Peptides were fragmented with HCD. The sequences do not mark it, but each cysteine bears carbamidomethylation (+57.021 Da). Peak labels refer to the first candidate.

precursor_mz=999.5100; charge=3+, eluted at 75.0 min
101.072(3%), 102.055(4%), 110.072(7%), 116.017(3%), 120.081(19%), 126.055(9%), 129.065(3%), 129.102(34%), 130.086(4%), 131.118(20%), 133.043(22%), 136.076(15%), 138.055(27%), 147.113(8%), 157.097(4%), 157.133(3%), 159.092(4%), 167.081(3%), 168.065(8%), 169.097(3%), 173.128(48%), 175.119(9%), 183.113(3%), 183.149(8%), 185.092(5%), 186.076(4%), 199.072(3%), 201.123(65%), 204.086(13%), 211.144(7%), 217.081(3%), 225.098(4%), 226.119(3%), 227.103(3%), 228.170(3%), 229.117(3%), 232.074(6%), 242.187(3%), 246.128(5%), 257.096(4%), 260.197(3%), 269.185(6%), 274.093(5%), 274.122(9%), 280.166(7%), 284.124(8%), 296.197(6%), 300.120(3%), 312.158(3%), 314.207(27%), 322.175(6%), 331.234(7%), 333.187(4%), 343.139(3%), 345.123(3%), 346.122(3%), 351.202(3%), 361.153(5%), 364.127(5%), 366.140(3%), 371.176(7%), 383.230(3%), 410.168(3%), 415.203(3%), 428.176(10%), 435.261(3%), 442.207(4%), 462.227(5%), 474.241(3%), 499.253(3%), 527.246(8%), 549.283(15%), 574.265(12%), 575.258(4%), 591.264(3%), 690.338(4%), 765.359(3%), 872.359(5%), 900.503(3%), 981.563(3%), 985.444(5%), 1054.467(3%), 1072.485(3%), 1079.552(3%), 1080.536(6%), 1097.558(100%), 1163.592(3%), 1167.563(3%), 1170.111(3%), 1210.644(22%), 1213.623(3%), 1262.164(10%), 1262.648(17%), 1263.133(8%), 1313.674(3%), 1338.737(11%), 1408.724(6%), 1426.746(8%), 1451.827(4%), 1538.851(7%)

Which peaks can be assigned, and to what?
175.12 y1
333.19 y3
462.23 y4
690.34 y6
1097.56 y10
549.28 y10²⁺
1210.64 y11
1338.74 y12
1451.83 y13
1538.85 y14
1170.11 y22²⁺
1213.62 y23²⁺
201.12 b2
314.21 b3
474.24 b4
1079.55 y10-H2O
1080.54 y10-NH3
183.11 b2-H2O
296.20 b3-H2O
173.13 a2
157.10 PS-CO internal
167.08 PS-H2O internal
183.15 LP-CO internal
185.09 PS internal
199.07 SE-H2O internal
211.14 LP internal
217.08 SE internal
229.12 EV internal
242.19 LK internal
246.13 LC-CO internal
274.12 LC internal
345.12 CPS internal
346.12 SEE internal
371.18 LCP internal
428.18 PSGGE internal
527.25 PSGGEV internal
102.06 imm E
133.04 imm C(cam)

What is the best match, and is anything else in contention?
SLLCPSGGEVSEELSLKLPPNVVEESAR
Assignment confidence: 99%

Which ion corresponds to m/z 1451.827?
The ion observed at m/z 1451.827 is y13. It represents the last 13 residues (LKLPPNVVEESAR), charge 1+.

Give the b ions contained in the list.
b2, b3 and b4.

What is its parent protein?
Alpha-2-macroglobulin (A2M, P01023), residues 918 to 945.